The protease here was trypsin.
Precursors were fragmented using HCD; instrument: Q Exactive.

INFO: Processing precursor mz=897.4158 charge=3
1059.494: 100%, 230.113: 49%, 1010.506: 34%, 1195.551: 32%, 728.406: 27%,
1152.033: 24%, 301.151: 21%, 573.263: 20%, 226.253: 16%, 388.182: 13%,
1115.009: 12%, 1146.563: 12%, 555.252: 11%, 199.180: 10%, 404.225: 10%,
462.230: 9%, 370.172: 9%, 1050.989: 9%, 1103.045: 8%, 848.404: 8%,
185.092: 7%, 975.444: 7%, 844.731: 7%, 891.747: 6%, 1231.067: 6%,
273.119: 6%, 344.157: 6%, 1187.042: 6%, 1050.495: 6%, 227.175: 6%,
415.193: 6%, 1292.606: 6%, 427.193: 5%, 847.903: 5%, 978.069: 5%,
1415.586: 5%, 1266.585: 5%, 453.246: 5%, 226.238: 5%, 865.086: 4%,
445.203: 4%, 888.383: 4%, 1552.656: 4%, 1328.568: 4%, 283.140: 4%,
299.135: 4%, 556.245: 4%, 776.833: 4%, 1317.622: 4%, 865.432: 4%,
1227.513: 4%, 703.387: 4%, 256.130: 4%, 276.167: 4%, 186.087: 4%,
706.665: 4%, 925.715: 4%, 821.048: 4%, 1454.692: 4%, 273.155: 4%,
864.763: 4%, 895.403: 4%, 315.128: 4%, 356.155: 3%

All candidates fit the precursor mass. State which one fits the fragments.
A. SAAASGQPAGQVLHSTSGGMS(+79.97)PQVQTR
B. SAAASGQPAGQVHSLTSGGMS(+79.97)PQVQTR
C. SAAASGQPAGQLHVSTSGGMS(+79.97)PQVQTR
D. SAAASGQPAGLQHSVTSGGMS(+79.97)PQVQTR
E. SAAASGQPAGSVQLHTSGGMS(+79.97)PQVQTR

SAAASGQPAGQVLHSTSGGMS(+79.97)PQVQTR, option A.

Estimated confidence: 0.98
Annotation: 1059.494 y20(2+), 230.113 b3, 1010.506 y20-H3PO4(2+), 1195.551 y23(2+), 728.406 y6, 1152.033 y22(2+), 301.151 b4, 573.263 b7, 388.182 b5, 1115.009 y21-NH3(2+), 1146.563 y23-H3PO4(2+), 555.252 b7-H2O, 404.225 y3, 370.172 b5-H2O, 1050.989 y20-NH3(2+), 1103.045 y22-H3PO4(2+), 975.444 y18(2+), 844.731 y25(3+), 891.747 parent-NH3(3+), 1231.067 y24(2+), 273.119 internal SGQ, 344.157 internal ASGQ, 1187.042 y23-NH3(2+), 1050.495 y20-H2O(2+), 427.193 b6-H2O, 1415.586 y13, 1266.585 y25(2+), 453.246 internal PQVQ, 445.203 b6, 1552.656 y14, 1328.568 y12, 283.140 b4-H2O, 776.833 y14(2+), 1317.622 y13-H3PO4, 1227.513 y11, 276.167 y2, 186.087 internal GQ, 821.048 y24(3+), 1454.692 y14-H3PO4, 273.155 a4, 864.763 parent-H3PO4(3+), 895.403 y7